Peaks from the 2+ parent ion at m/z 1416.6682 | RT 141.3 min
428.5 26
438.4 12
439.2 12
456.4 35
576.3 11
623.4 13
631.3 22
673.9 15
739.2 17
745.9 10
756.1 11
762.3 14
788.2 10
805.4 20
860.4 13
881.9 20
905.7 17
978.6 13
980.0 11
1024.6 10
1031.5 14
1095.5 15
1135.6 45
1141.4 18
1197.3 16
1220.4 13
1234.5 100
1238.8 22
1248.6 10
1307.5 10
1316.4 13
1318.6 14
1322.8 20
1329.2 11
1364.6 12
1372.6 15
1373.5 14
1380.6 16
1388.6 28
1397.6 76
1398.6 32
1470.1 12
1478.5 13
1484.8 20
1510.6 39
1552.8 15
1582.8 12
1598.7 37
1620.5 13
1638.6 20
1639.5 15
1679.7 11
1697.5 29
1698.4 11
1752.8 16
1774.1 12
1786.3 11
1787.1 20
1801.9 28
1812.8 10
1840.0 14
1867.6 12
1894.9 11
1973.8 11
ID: GSLVVPEDYAYQLYVC[+57.0215]DESGMPALR
Confidence: 90%
Other candidates: none found
Precursor mass error: +2.6 ppm; Intensity explained: 44%; Backbone bonds with an ion: 8 of 24; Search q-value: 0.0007; Protein: NADPH-dependent ferric-chelate reductase (yqjH, Q46871); Position in protein: 131-155; Species: Escherichia coli; Precursor neutral mass: 2831.322 Da; Order not fixed by the main ion series: G1-V4, V5-A10, C16-D17, E18-R25
Peak identities: 438.4 -> b5-H2O+ or y4-H2O+ | 439.2 -> y4-NH3+ or b5-NH3+ | 456.4 -> y4+ or b5+ | 756.1 -> y13++ | 860.4 -> y8+ | 1031.5 -> b10+ | 1135.6 -> y10+ | 1234.5 -> y11+ | 1238.8 -> y21++ | 1380.6 -> y12-NH3+ | 1397.6 -> y12+ | 1398.6 -> y12+ iso1 | 1510.6 -> y13+ | 1598.7 -> b14+ | 1638.6 -> y14+ | 1639.5 -> y14+ iso1 | 1679.7 -> b15-H2O+ | 1801.9 -> y15+

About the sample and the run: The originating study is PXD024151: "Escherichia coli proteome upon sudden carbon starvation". Derived from Escherichia coli. Conditions of this sample: material: cells. The proteins had been digested by trypsin. The peptide ions were fragmented by CID; the mass spectrometer was LTQ Orbitrap Elite. Fragments were measured at unit resolution, so match them within 0.5 m/z.